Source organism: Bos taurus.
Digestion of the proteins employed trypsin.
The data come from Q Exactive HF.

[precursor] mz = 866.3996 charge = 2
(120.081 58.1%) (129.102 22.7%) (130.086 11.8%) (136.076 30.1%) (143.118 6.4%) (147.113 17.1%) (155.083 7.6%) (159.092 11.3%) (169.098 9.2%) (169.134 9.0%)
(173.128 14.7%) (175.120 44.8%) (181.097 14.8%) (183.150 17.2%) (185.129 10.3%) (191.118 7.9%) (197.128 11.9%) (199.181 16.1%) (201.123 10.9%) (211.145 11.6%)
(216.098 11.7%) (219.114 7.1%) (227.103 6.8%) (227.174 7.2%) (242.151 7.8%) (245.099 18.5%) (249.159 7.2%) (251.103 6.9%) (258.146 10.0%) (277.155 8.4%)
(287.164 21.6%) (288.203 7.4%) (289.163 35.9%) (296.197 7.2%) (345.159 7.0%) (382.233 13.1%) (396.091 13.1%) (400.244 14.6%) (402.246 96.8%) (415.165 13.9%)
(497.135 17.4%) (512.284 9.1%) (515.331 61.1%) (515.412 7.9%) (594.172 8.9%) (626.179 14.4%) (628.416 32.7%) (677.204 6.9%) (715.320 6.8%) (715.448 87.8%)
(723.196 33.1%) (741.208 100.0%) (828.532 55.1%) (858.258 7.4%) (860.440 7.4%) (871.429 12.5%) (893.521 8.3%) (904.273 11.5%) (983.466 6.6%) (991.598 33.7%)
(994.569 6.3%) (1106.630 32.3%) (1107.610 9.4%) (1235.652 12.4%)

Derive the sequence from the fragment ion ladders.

In neutral form, the 2+ precursor at m/z 866.3996 has a mass of 1730.785 Da.

With water plus a proton (19.018) as the starting point, the y ladder from the C-terminus reads:
y1 175.120: +156.102 = R
y2 289.163: +114.043 = N
y3 402.246: +113.083 = L/I
y4 515.331: +113.085 = L/I
y5 628.416: +113.085 = L/I
y6 715.448: +87.032 = S
y7 828.532: +113.084 = L/I
y8 991.598: +163.066 = Y
y9 1106.630: +115.032 = D
Interval from the last y ion to the full peptide (MH+): 625.16 = unidentified residues

In the b series, reading runs from the N-terminus and begins at a proton (1.007):
b2 245.099: +244.092 = a gap that may be M(+15.99) + P (this step gives no order)
b3 396.091: +150.992 = C(+47.98)
b4 497.135: +101.044 = T
b5 626.179: +129.044 = E
b6 741.208: +115.029 = D
b7 904.273: +163.065 = Y

Putting the steps together: [244.092]C(+47.98)TEDYLSLLLNR. This is not a full sequence. Each L may be isoleucine.

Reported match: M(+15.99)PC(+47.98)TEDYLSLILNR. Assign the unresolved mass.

244.092: M(+15.99)P, 244.088 by calculation
The peptide's calculated mass is 1730.786 Da.

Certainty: 0.90
Interpreted peaks:
mz,ion
136.08,Y immonium
173.13,internal LS-CO
175.12,y1
181.10,b2-CH4SO
199.18,internal LI-CO
201.12,internal LS
227.17,internal LI
245.10,b2
249.16,internal YL-CO
277.16,internal YL
289.16,y2
396.09,b3
402.25,y3
497.14,b4
515.33,y4
594.17,internal PC(+47.98)TED
626.18,b5
628.42,y5
715.45,y6
723.20,b6-H2O
741.21,b6
828.53,y7
904.27,b7
991.60,y8
1106.63,y9